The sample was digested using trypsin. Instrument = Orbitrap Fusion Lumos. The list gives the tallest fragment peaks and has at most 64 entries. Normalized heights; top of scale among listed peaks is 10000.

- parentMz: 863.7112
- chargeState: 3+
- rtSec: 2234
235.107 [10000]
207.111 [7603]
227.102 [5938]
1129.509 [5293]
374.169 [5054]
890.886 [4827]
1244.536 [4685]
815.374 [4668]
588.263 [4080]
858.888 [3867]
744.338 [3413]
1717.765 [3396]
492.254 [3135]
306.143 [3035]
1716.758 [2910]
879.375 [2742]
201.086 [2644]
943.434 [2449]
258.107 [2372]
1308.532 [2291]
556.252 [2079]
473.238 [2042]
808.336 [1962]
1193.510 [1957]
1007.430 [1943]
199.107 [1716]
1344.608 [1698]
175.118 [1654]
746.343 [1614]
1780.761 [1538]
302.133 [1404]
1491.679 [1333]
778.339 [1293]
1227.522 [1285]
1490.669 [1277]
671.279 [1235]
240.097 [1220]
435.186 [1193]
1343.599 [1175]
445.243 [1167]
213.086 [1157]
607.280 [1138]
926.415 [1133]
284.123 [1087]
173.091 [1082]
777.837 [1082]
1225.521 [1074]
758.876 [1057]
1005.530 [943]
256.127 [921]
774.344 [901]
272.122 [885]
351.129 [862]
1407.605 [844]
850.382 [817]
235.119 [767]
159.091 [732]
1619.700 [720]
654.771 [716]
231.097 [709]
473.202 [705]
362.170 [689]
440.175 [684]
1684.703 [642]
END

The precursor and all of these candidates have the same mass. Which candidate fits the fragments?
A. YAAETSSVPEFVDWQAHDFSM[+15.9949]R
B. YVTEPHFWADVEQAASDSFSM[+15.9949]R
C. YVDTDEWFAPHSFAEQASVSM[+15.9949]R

YAAETSSVPEFVDWQAHDFSM[+15.9949]R, choice A.

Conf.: high
Fragment ions:
| m/z | ion |
|---|---|
| 235.107 | b2 |
| 207.111 | a2 |
| 1129.509 | y9-CH4SO |
| 374.169 | int PEF |
| 890.886 | y14++ |
| 1244.536 | y10-CH4SO |
| 815.374 | y7-CH4SO |
| 588.263 | int PEFVD |
| 858.888 | y14-CH4SO++ |
| 744.338 | y6-CH4SO |
| 1717.765 | y14-CH4SO isotope |
| 492.254 | y4-CH4SO |
| 306.143 | b3 |
| 1716.758 | y14-CH4SO |
| 879.375 | y7 |
| 943.434 | y8-CH4SO |
| 1308.532 | y10 |
| 556.252 | y4 |
| 473.238 | int VPEF |
| 808.336 | y6 |
| 1193.510 | y9 |
| 1007.430 | y8 |
| 1344.608 | y11-CH4SO isotope |
| 175.118 | y1 |
| 1780.761 | y14 |
| 302.133 | int AET |
| 1491.679 | y12-CH4SO isotope |
| 778.339 | y12++ isotope |
| 1490.669 | y12-CH4SO |
| 671.279 | y5 |
| 435.186 | b4 |
| 1343.599 | y11-CH4SO |
| 607.280 | y5-CH4SO |
| 284.123 | int AET-H2O |
| 777.837 | y12++ |
| 774.344 | int PEFVDW |
| 272.122 | int AAE |
| 1407.605 | y11 |
| 159.091 | Imm-W |
| 654.771 | y10++ |
| 362.170 | int FVD |